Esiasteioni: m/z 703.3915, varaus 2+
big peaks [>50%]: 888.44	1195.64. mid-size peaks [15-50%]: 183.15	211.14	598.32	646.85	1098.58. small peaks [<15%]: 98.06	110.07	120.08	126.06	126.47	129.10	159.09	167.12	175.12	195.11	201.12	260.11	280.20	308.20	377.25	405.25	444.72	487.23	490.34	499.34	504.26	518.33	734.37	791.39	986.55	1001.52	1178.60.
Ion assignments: 175.12 y1 +R, 504.26 y4 +PMT, 734.37 y6 +MV, 791.39 y7 +G, 888.44 y8 +P, 444.72 y8++, 1001.52 y9 +I, 1098.58 y10 +P, 1195.64 y11 +P, 598.32 y11++, 646.85 y12++ +P, 211.14 b2 +LP, 308.20 b3 +P, 405.25 b4 +P, 518.33 b5 +I, 487.23 y4-NH3, 1178.60 y11-NH3, 183.15 a2, 280.20 a3, 377.25 a4, 167.12 int. PP-CO, 195.11 int. PP
Top candidate: LPPPIPGMVPMTR
Posterior probability: 99%
Modifications: none
Calculated monoisotopic mass: 1404.7621 Da
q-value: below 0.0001
From protein: SH3 domain-containing protein (SMACR_07376, A0A8S8ZRZ9)
Position in protein: 705-717
Taxon: Sordaria macrospora
Order not shown by the fragments: M8-V9, P10-T12

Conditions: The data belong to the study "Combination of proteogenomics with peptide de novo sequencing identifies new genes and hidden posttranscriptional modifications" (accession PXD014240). The sample is from Sordaria macrospora. The sample: strain: R19027 (wild type); genotype: wild type; genome: PRJNA391581; material: mycelium; time: 7 days; medium: BMM liquid medium; method: trypsin digestion, pH 8. Proteins were digested with trypsin.